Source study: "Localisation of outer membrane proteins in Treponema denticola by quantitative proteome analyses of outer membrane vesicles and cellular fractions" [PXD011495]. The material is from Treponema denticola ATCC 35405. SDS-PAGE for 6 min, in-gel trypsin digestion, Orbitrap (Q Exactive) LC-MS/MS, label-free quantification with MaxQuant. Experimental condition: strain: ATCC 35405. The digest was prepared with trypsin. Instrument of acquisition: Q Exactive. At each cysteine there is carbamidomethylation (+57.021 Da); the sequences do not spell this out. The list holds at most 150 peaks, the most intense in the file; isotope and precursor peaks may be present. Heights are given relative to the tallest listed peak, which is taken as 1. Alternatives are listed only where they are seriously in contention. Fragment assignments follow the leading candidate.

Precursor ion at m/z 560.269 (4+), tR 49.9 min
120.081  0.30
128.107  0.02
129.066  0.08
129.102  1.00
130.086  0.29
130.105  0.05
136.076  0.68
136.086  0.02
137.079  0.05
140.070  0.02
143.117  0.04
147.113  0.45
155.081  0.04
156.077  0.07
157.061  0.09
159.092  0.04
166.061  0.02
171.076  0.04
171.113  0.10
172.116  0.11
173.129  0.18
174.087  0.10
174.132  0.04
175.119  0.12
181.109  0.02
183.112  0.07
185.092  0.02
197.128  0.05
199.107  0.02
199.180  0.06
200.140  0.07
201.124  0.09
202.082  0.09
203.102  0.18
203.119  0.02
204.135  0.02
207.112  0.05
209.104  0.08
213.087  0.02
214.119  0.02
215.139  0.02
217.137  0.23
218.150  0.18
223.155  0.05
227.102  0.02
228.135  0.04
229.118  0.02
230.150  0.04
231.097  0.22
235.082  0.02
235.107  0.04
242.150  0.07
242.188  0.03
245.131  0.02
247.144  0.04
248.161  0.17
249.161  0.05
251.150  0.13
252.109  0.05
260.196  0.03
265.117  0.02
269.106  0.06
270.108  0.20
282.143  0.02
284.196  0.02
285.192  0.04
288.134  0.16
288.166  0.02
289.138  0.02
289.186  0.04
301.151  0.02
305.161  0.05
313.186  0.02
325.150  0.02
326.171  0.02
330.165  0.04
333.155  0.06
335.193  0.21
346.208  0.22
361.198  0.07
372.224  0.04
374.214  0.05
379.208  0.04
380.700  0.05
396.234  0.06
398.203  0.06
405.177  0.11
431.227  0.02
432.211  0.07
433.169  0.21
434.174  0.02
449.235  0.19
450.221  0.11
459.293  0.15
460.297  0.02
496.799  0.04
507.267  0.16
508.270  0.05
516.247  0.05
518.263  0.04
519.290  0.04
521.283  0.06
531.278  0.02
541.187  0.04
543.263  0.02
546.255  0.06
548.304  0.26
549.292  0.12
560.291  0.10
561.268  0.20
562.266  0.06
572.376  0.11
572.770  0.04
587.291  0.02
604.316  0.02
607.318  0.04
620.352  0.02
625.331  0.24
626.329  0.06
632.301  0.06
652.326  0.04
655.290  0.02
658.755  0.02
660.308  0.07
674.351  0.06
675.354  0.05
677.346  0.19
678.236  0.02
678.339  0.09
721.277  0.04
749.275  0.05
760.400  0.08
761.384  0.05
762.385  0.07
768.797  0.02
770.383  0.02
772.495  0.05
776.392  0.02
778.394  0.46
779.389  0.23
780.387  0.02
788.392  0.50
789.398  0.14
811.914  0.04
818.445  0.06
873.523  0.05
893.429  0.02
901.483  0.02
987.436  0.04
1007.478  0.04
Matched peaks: 120.081: immonium F, 129.102: y1-H2O, 130.086: y1-NH3, 130.105: y1-H2O 13C, 147.113: y1, 174.087: a2, 200.140: y2-H2O, 201.124: y2-NH3, 202.082: b2, 218.150: y2, 230.150: y5 2+, 289.186: y3, 346.208: y4, 459.293: y5, 460.297: y5 13C, 496.799: y10-H2O 2+, 572.376: y6, 768.797: b14-NH3 2+, 772.495: y8
Candidate: NSFMHACGHDAHTSILLGAAK [0.90]
PTMs: only the fixed ones
Molecular formula: C95H148N30O29S2
Intensity explained: 25%
Bond coverage: 8 of 20
Protein: Peptidase, M20/M25/M40 family (TDE_0654, Q73PZ1)
Residues: 94-114
Observed mass: 2237.047 Da
Stretches of unproven order: N1-S2, F3-T13, S14-I15
Another precursor seems to contribute: GGIKPGDYITEVNSTK (3+, m/z 560.29): 228.135: b3, 248.161: y2, 335.193: y3, 449.235: y4, 548.304: y5, 625.331: b7, 677.346: y6, 778.394: y7, 788.392: b8, 901.483: b9